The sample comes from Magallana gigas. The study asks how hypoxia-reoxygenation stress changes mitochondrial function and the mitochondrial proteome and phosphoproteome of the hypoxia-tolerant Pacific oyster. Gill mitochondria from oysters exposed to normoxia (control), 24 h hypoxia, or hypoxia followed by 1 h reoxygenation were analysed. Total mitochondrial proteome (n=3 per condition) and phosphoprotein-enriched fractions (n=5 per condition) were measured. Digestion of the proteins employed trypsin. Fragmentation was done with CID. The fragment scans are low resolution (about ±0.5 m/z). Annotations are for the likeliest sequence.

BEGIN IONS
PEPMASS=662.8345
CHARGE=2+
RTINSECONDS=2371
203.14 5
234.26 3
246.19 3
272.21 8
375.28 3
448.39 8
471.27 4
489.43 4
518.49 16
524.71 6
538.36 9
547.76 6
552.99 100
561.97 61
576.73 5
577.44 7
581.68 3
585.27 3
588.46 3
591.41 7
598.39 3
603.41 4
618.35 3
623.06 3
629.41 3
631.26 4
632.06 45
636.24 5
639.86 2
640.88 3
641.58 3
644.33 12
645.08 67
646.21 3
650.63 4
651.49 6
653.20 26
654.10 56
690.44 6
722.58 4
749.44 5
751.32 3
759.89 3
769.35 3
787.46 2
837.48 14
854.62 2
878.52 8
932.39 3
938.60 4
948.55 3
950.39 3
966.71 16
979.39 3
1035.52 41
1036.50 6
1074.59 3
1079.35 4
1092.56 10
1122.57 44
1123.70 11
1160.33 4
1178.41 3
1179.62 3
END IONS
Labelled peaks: b2 at 203.14, y2 at 246.19, b3-H2O at 272.21, y3 at 375.28, y9++ at 518.49, y4 at 538.36, y10-H2O++ at 552.99, y10++ at 561.97, b6-H2O at 585.27, y5 at 651.49, precursor-H2O++ at 654.10, y6 at 722.58, b8-H2O at 769.35, b8 at 787.46, b9-H2O at 932.39, y8 at 938.60, b9 at 950.39, y9 at 1035.52, y9 isotope at 1036.50, y10 at 1122.57, y10 isotope at 1123.70
Best hit: TTSPSEALYEVK - 99%
Mods: none | Elemental formula: C58H93N13O22 | Theoretical neutral mass: 1323.6558 Da | Error: -1.0 ppm | From protein: Fibropellin-1 (A0A8W8MEQ3) | Species: Magallana gigas | Order not fixed by the main ion series: S5-E6, V11-K12